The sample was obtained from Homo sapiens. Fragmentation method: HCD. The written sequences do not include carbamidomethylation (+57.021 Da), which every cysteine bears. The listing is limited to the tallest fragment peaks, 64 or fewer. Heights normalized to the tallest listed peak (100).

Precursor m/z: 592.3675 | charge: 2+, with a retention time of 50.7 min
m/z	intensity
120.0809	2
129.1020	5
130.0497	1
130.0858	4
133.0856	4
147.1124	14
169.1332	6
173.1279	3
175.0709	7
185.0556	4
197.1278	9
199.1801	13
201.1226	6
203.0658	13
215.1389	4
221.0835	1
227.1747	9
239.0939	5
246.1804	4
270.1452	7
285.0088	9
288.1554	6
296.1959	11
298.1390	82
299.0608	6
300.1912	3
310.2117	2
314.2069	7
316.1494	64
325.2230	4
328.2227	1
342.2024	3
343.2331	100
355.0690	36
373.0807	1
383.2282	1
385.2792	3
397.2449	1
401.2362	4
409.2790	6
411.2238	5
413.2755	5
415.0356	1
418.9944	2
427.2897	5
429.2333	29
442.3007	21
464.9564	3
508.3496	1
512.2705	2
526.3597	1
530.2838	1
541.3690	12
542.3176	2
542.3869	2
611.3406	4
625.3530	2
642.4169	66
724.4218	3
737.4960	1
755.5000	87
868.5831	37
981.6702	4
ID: DSLLITVVPVK
Assignment confidence: high
Calculated monoisotopic mass: 1182.7224 Da | Precursor mass error: -1.6 ppm | Matched intensity: 87% | Precursor neutral mass: 1182.720 Da
Identified fragments: 129.10 is y1-H2O, 130.09 is y1-NH3, 147.11 is y1, 169.13 is internal VP-CO, 173.13 is internal SL-CO, 175.07 is a2, 185.06 is b2-H2O, 197.13 is internal VP, 199.18 is internal LL-CO, 201.12 is internal SL, 203.07 is b2, 215.14 is internal IT, 227.17 is internal LL, 246.18 is y2, 288.16 is a3, 296.20 is internal VVP, 298.14 is b3-H2O, 300.19 is internal TVV, 310.21 is internal LIT-H2O, 314.21 is internal SLL, 316.15 is b3, 325.22 is y3-H2O, 328.22 is internal LIT, 343.23 is y3, 397.24 is internal TVVP, 401.24 is a4, 411.22 is b4-H2O, 413.28 is internal ITVV, 427.29 is internal SLLI, 429.23 is b4, 442.30 is y4, 541.37 is y5, 542.32 is b5, 625.35 is b6-H2O, 642.42 is y6, 724.42 is b7-H2O, 737.50 is y7-H2O, 755.50 is y7, 868.58 is y8, 981.67 is y9